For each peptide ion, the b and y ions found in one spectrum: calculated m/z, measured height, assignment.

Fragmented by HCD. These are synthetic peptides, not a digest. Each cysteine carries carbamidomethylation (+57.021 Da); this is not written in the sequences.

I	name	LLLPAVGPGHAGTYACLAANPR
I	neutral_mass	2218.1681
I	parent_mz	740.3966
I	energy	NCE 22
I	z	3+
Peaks
m=175.119 i=1 (y1);
m=227.175 i=76 (b2);
m=272.172 i=6 (y2);
m=321.190 i=1 (y6²⁺);
m=340.259 i=33 (b3);
m=386.215 i=4 (y3);
m=401.205 i=3 (y7²⁺);
m=436.724 i=1 (y8²⁺);
m=437.312 i=1 (b4);
m=457.252 i=6 (y4);
m=508.349 i=2 (b5);
m=518.256 i=1 (y9²⁺);
m=528.289 i=9 (y5);
m=592.843 i=1 (b13²⁺);
m=607.418 i=7 (b6);
m=632.809 i=1 (y12²⁺);
m=641.373 i=5 (y6);
m=664.439 i=2 (b7);
m=674.375 i=1 (b14²⁺);
m=701.338 i=1 (y13²⁺);
m=709.893 i=2 (b15²⁺);
m=778.375 i=7 (y15²⁺);
m=789.909 i=2 (b16²⁺);
m=801.404 i=5 (y7);
m=806.886 i=23 (y16²⁺);
m=846.451 i=2 (b17²⁺);
m=856.420 i=6 (y17²⁺);
m=872.441 i=2 (y8);
m=881.969 i=1 (b18²⁺);
m=891.939 i=4 (y18²⁺);
m=917.488 i=1 (b19²⁺);
m=940.465 i=100 (y19²⁺);
m=974.509 i=1 (b20²⁺);
m=997.007 i=10 (y20²⁺);
m=1035.504 i=1 (y9);
m=1053.549 i=1 (y21²⁺);
m=1193.573 i=1 (y11);
m=1264.610 i=1 (y12)

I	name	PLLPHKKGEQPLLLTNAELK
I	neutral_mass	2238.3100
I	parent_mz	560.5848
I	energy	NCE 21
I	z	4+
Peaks
m=147.113 i=2 (y1);
m=211.144 i=4 (b2);
m=260.197 i=3 (y2);
m=279.674 i=1 (b5²⁺);
m=287.663 i=1 (y5²⁺);
m=324.228 i=3 (b3);
m=338.187 i=7 (y6²⁺);
m=376.889 i=2 (b10³⁺);
m=389.239 i=1 (y3);
m=394.729 i=12 (y7²⁺);
m=409.240 i=21 (b11³⁺);
m=446.935 i=100 (b12³⁺);
m=451.271 i=6 (y8²⁺);
m=460.277 i=4 (y4);
m=484.629 i=96 (b13³⁺);
m=522.324 i=36 (b14³⁺);
m=556.007 i=8 (b15³⁺);
m=556.340 i=62 (y10²⁺);
m=564.830 i=11 (b10²⁺);
m=574.320 i=13 (y5);
m=594.021 i=1 (b16³⁺);
m=617.700 i=1 (b17³⁺);
m=660.714 i=1 (b18³⁺);
m=669.898 i=21 (b12²⁺);
m=675.367 i=36 (y6);
m=726.440 i=27 (b13²⁺);
m=782.982 i=8 (b14²⁺);
m=788.451 i=34 (y7);
m=833.506 i=1 (b15²⁺);
m=901.535 i=30 (y8);
m=990.568 i=1 (b18²⁺);
m=1014.619 i=1 (y9);
m=1128.652 i=1 (b10)

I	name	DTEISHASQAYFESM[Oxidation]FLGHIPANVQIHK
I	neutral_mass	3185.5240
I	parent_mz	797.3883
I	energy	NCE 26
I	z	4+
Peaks
m=147.113 i=6 (y1);
m=217.082 i=4 (b2);
m=453.761 i=12 (y8²⁺);
m=485.217 i=6 (b9²⁺);
m=520.736 i=16 (b10²⁺);
m=602.267 i=5 (b11²⁺);
m=662.008 i=6 (y17³⁺);
m=716.363 i=17 (y18³⁺);
m=737.420 i=13 (y13²⁺);
m=738.426 i=4 (y6);
m=754.337 i=5 (b7);
m=810.938 i=7 (y14²⁺);
m=854.454 i=51 (y15²⁺);
m=906.516 i=43 (y8);
m=918.975 i=41 (y16²⁺);
m=990.824 i=15 (y26³⁺);
m=992.509 i=100 (y17²⁺);
m=1040.464 i=50 (b10);
m=1074.041 i=34 (y18²⁺);
m=1109.559 i=5 (y19²⁺);
m=1203.528 i=24 (b11)

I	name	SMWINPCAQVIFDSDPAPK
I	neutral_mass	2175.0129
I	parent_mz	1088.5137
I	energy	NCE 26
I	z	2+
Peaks
m=244.166 i=1 (y2);
m=405.159 i=3 (b3);
m=412.255 i=1 (y4);
m=518.243 i=1 (b4);
m=632.286 i=1 (b5);
m=729.339 i=1 (b6);
m=729.341 i=1 (y7);
m=772.874 i=2 (y14²⁺);
m=829.896 i=1 (y15²⁺);
m=876.410 i=1 (y8);
m=886.438 i=1 (y16²⁺);
m=979.477 i=1 (y17²⁺);
m=989.494 i=2 (y9);
m=1088.562 i=100 (y10);
m=1187.534 i=1 (b10);
m=1216.621 i=1 (y11);
m=1287.658 i=1 (y12);
m=1447.686 i=1 (b12);
m=1447.689 i=1 (y13);
m=1544.741 i=3 (y14);
m=1658.784 i=1 (y15)

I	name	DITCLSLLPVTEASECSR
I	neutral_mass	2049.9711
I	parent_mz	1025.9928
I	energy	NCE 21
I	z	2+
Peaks
m=175.119 i=1 (y1);
m=262.151 i=1 (y2);
m=330.166 i=1 (b3);
m=422.182 i=2 (y3);
m=490.197 i=3 (b4);
m=551.224 i=1 (y4);
m=603.281 i=6 (b5);
m=638.256 i=3 (y5);
m=690.313 i=6 (b6);
m=709.293 i=3 (y6);
m=781.398 i=1 (y14²⁺);
m=803.397 i=14 (b7);
m=838.336 i=2 (y7);
m=861.413 i=3 (y15²⁺);
m=911.937 i=4 (y16²⁺);
m=916.481 i=35 (b8);
m=939.384 i=5 (y8);
m=1013.534 i=1 (b9);
m=1038.452 i=1 (y9);
m=1112.602 i=1 (b10);
m=1135.505 i=100 (y10);
m=1213.650 i=1 (b11);
m=1248.589 i=25 (y11);
m=1342.692 i=1 (b12);
m=1361.673 i=6 (y12);
m=1413.729 i=1 (b13);
m=1448.705 i=12 (y13);
m=1561.789 i=2 (y14);
m=1721.820 i=1 (y15);
m=1789.835 i=1 (b16);
m=1876.867 i=1 (b17)

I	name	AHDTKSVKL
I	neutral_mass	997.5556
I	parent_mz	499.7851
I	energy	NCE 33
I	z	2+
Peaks
m=132.102 i=30 (y1);
m=260.197 i=25 (y2);
m=277.140 i=3 (b5²⁺);
m=370.190 i=7 (b7²⁺);
m=425.178 i=19 (b4);
m=553.273 i=37 (b5);
m=739.373 i=100 (b7);
m=867.468 i=17 (b8)

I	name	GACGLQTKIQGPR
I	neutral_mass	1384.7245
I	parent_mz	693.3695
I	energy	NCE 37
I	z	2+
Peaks
m=129.066 i=9 (b2);
m=175.119 i=15 (y1);
m=272.172 i=10 (y2);
m=289.096 i=9 (b3);
m=329.193 i=19 (y3);
m=346.118 i=11 (b4);
m=457.252 i=25 (y4);
m=459.202 i=15 (b5);
m=520.814 i=3 (y9²⁺);
m=549.325 i=14 (y10²⁺);
m=570.336 i=34 (y5);
m=629.340 i=100 (y11²⁺);
m=664.859 i=4 (y12²⁺);
m=698.431 i=24 (y6);
m=799.478 i=65 (y7);
m=927.537 i=68 (y8);
m=929.487 i=3 (b9);
m=1040.621 i=12 (y9);
m=1097.643 i=33 (y10)

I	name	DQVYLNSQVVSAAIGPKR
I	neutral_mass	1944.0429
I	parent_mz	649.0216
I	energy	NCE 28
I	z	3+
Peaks
m=175.119 i=5 (y1);
m=244.093 i=100 (b2);
m=343.161 i=30 (b3);
m=400.267 i=4 (y3);
m=449.777 i=2 (y9²⁺);
m=457.288 i=16 (y4);
m=499.311 i=2 (y10²⁺);
m=506.225 i=6 (b4);
m=563.341 i=3 (y11²⁺);
m=570.372 i=7 (y5);
m=606.857 i=11 (y12²⁺);
m=619.309 i=3 (b5);
m=663.878 i=27 (y13²⁺);
m=712.446 i=9 (y7);
m=720.420 i=38 (y14²⁺);
m=733.352 i=2 (b6);
m=799.478 i=24 (y8);
m=801.952 i=77 (y15²⁺);
m=851.486 i=36 (y16²⁺);
m=898.547 i=23 (y9);
m=997.615 i=12 (y10);
m=1125.674 i=3 (y11);
m=1212.706 i=3 (y12);
m=1326.749 i=2 (y13)

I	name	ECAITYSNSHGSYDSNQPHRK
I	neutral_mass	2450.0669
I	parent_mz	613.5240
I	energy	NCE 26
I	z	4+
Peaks
m=147.113 i=1 (y1);
m=269.166 i=2 (y4²⁺);
m=290.081 i=8 (b2);
m=361.118 i=6 (b3);
m=433.733 i=5 (y7²⁺);
m=537.326 i=6 (y4);
m=542.917 i=3 (y14³⁺);
m=571.928 i=17 (y15³⁺);
m=626.282 i=38 (y16³⁺);
m=644.805 i=4 (y11²⁺);
m=659.965 i=100 (y17³⁺);
m=697.659 i=20 (y18³⁺);
m=713.335 i=5 (y12²⁺);
m=721.339 i=23 (y19³⁺);
m=756.851 i=2 (y13²⁺);
m=857.388 i=11 (y15²⁺);
m=938.920 i=5 (y16²⁺);
m=989.444 i=4 (y17²⁺)

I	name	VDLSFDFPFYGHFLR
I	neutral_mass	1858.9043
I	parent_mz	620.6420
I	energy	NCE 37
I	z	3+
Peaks
m=175.119 i=11 (y1);
m=215.103 i=32 (b2);
m=218.139 i=3 (y3²⁺);
m=286.669 i=1 (y4²⁺);
m=288.203 i=5 (y2);
m=315.180 i=1 (y5²⁺);
m=328.187 i=4 (b3);
m=396.711 i=4 (y6²⁺);
m=415.219 i=1 (b4);
m=435.271 i=9 (y3);
m=470.245 i=3 (y7²⁺);
m=518.772 i=26 (y8²⁺);
m=572.330 i=10 (y4);
m=592.306 i=5 (y9²⁺);
m=629.352 i=33 (y5);
m=792.415 i=43 (y6);
m=939.484 i=33 (y7);
m=1036.536 i=100 (y8);
m=1183.605 i=16 (y9);
m=1298.632 i=10 (y10);
m=1445.700 i=2 (y11);
m=1532.732 i=2 (y12)

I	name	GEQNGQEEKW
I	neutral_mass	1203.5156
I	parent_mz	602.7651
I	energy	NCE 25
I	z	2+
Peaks
m=187.071 i=63 (b2);
m=205.097 i=78 (y1);
m=315.130 i=40 (b3);
m=333.192 i=71 (y2);
m=429.173 i=24 (b4);
m=445.704 i=1 (y7²⁺);
m=462.235 i=33 (y3);
m=486.194 i=12 (b5);
m=500.720 i=50 (b9²⁺);
m=509.733 i=100 (y8²⁺);
m=574.254 i=9 (y9²⁺);
m=591.277 i=47 (y4);
m=614.253 i=13 (b6);
m=719.336 i=13 (y5);
m=743.295 i=16 (b7);
m=776.357 i=71 (y6);
m=872.338 i=35 (b8);
m=890.400 i=99 (y7);
m=1000.433 i=47 (b9);
m=1018.459 i=46 (y8)

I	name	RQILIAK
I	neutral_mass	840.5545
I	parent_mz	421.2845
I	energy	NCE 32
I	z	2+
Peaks
m=147.113 i=52 (y1);
m=218.150 i=51 (y2);
m=256.171 i=8 (b4²⁺);
m=285.167 i=6 (b2);
m=312.713 i=1 (b5²⁺);
m=331.234 i=6 (y3);
m=398.251 i=41 (b3);
m=444.318 i=1 (y4);
m=511.335 i=100 (b4);
m=557.402 i=1 (y5);
m=624.419 i=82 (b5);
m=695.456 i=41 (b6)

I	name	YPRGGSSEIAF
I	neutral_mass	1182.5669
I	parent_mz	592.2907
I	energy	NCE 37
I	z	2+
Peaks
m=166.086 i=37 (y1);
m=237.123 i=15 (y2);
m=417.224 i=2 (b3);
m=417.691 i=3 (b8²⁺);
m=531.267 i=1 (b5);
m=618.299 i=2 (b6);
m=705.331 i=8 (b7);
m=834.374 i=100 (b8);
m=947.458 i=10 (b9);
m=1018.495 i=4 (b10);
m=1020.511 i=1 (y10)

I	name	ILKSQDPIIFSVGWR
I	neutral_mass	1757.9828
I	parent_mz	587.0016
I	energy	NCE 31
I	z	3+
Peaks
m=175.119 i=26 (y1);
m=227.175 i=17 (b2);
m=259.148 i=2 (y4²⁺);
m=343.198 i=6 (b6²⁺);
m=355.270 i=3 (b3);
m=361.198 i=8 (y2);
m=376.198 i=3 (y6²⁺);
m=391.724 i=18 (b7²⁺);
m=418.220 i=46 (y3);
m=442.302 i=2 (b4);
m=448.266 i=6 (b8²⁺);
m=504.808 i=3 (b9²⁺);
m=517.288 i=32 (y4);
m=570.361 i=5 (b5);
m=578.342 i=14 (b10²⁺);
m=604.320 i=76 (y5);
m=685.388 i=22 (b6);
m=751.389 i=100 (y6);
m=766.915 i=5 (y13²⁺);
m=782.441 i=22 (b7);
m=823.457 i=5 (y14²⁺);
m=864.473 i=56 (y7);
m=895.525 i=43 (b8);
m=1008.609 i=12 (b9);
m=1074.609 i=3 (y9)